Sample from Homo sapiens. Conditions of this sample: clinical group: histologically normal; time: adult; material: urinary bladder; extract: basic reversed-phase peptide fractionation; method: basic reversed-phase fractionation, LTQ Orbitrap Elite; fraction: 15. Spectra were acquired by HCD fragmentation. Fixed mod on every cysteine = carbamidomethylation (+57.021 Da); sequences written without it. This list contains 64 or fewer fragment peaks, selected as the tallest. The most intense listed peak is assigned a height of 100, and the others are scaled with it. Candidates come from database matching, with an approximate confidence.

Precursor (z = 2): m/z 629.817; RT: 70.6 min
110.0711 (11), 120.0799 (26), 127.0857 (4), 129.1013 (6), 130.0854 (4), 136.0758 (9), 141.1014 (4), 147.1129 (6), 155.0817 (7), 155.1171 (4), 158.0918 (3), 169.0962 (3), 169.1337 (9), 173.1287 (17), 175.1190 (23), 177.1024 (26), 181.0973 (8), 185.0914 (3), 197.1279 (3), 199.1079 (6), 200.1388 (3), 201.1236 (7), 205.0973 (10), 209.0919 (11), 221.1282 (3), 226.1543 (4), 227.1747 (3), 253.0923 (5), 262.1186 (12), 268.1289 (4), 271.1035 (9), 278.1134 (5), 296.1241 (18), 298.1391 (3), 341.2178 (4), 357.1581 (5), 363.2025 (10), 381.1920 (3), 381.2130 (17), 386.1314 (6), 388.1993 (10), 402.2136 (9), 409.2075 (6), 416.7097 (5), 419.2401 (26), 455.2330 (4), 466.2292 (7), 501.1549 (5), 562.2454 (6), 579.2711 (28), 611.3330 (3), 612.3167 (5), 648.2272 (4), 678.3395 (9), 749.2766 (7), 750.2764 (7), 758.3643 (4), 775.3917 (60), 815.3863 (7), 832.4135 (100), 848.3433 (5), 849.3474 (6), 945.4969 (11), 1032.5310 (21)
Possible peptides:
#1 EPSLGPVCPFR, 99%
Modified residues: only the fixed ones; Elemental formula: C56H87N15O16S; Monoisotopic mass: 1257.6176 Da; Bonds covered: 8 of 10; Species: Homo sapiens; Order not fixed by the main ion series: E1-P2, P9-F10
Labelled peaks: 175.12 (y1), 419.24 (y3), 579.27 (y4), 678.34 (y5), 775.39 (y6), 388.20 (y6++), 832.41 (y7), 416.71 (y7++), 945.50 (y8), 1032.53 (y9), 158.09 (y1-NH3), 402.21 (y3-NH3), 562.25 (y4-NH3), 758.36 (y6-NH3), 815.39 (y7-NH3), 209.09 (b2-H2O), 296.12 (b3-H2O), 409.21 (b4-H2O), 466.23 (b5-H2O), 199.11 (a2), 127.09 (internal GP-CO), 155.08 (internal GP), 169.13 (internal PV-CO), 173.13 (internal SL-CO), 185.09 (internal PS), 197.13 (internal PV), 201.12 (internal SL), 357.16 (internal PVC), 120.08 (imm F)